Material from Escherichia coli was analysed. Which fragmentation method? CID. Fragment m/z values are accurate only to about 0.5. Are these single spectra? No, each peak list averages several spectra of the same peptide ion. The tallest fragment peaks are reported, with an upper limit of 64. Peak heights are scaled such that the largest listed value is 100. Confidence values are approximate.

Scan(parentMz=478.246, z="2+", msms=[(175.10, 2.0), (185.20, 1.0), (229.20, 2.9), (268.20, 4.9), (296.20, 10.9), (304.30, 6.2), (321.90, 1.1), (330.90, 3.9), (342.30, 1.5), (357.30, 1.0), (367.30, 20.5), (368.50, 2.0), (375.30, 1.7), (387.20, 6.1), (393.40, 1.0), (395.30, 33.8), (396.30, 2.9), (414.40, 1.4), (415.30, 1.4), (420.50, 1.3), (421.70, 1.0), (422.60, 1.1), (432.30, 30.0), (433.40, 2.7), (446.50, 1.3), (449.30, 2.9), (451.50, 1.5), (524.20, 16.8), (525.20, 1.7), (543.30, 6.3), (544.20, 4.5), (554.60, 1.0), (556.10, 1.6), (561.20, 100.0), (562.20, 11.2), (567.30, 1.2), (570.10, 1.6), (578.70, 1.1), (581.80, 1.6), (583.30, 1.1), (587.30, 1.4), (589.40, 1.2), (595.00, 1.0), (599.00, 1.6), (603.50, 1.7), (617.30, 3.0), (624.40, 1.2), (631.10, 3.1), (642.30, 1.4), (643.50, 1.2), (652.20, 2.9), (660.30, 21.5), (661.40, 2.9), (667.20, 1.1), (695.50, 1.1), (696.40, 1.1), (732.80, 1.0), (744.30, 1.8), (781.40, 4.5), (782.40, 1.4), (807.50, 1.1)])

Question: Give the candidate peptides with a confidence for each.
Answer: Q(-17.03)AIVEQER (prob. 99%)

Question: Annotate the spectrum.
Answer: 304.30 -> y2+, 432.30 -> y3+, 561.20 -> y4+, 660.30 -> y5+, 330.90 -> y5++, 387.20 -> y6++, 296.20 -> b3+, 395.30 -> b4+, 524.20 -> b5+, 652.20 -> b6+, 781.40 -> b7+, 543.30 -> y4-H2O+, 268.20 -> a3+, 367.30 -> a4+, 396.30 -> b4+ isotope, 433.40 -> y3+ isotope, 525.20 -> b5+ isotope, 562.20 -> y4+ isotope, 661.40 -> y5+ isotope, 782.40 -> b7+ isotope

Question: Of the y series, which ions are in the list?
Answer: y2, y3, y4, y5 and y6.

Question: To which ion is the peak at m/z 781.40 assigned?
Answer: The peak at m/z 781.40 comes from b7+, that is, the first 7 residues (QAIVEQE), charge 1+.

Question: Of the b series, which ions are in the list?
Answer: b3, b4, b5, b6 and b7.